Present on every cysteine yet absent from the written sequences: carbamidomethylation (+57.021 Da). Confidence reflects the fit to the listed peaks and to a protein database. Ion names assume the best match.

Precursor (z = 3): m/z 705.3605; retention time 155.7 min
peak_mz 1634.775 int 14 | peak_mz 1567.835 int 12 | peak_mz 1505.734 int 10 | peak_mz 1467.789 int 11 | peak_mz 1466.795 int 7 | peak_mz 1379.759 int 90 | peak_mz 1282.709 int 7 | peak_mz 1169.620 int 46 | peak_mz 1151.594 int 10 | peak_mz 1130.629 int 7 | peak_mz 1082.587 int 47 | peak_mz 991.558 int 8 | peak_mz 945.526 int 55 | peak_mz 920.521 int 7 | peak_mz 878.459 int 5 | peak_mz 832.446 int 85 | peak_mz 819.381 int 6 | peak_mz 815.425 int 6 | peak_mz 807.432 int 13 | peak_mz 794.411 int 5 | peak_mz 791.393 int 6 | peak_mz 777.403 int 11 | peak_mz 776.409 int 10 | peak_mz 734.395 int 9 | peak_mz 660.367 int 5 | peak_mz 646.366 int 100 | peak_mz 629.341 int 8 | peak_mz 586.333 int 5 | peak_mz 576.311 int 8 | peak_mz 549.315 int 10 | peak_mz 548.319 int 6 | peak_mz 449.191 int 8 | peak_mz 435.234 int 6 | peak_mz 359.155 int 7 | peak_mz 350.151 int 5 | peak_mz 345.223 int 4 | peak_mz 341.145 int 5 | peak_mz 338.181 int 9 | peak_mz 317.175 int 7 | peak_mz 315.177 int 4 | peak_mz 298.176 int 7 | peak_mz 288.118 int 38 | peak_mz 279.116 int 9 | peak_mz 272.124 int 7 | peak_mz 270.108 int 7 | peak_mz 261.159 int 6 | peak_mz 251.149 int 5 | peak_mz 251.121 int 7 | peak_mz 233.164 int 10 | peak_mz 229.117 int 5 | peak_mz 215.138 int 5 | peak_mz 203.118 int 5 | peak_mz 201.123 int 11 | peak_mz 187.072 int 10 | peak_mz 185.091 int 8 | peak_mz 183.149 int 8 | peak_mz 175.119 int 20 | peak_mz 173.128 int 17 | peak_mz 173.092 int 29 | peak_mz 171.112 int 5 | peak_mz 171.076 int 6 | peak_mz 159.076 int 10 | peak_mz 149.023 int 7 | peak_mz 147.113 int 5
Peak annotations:
175.12  y1
345.22  y3
549.32  y5
646.37  y6
832.45  y7
945.53  y8
1082.59  y9
1169.62  y10
1282.71  y11
1379.76  y12
1466.80  y13
1567.84  y14
878.46  y16++
173.09  b2
288.12  b3
359.16  b4
629.34  y6-NH3
315.18  y6-NH3++
815.43  y7-NH3
576.31  y10-H2O++
270.11  b3-H2O
341.15  b4-H2O
159.08  internal AS
171.11  internal GL
173.13  internal LS-CO
185.09  internal SP
187.07  internal AD
201.12  internal LS
251.15  internal HL
298.18  internal SPL
338.18  internal LSH
435.23  internal PLSH
548.32  internal PLSHL
734.40  internal PLSHLW
1467.79  y13 M+1
Leading candidate: TADASTTSPLSHLWPGFGLR
Assignment confidence: 0.99
Modified residues: none
Precursor mass error: +0.2 ppm
Cleavages seen: 15 of 19
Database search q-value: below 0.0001
Precursor neutral mass: 2113.060 Da
Residues the ladder does not order: T1-A2, S5-T6, G16-F17, G18-L19

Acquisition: The sample material stems from Schistosoma mansoni. Adult worms perfused from mice at 45 days, fixed in RNAlater, microdissected; sonicated, RapiGest denaturation, reduction/alkylation, trypsin digestion; nano-LC-MS/MS DDA on Q Exactive HF, Orbitrap Fusion (CID/HCD) or Q Exactive (geLC). Recorded for this sample: material: male head; time: adult, 45 days after mouse infection; sex: male. Digestion of the proteins employed trypsin.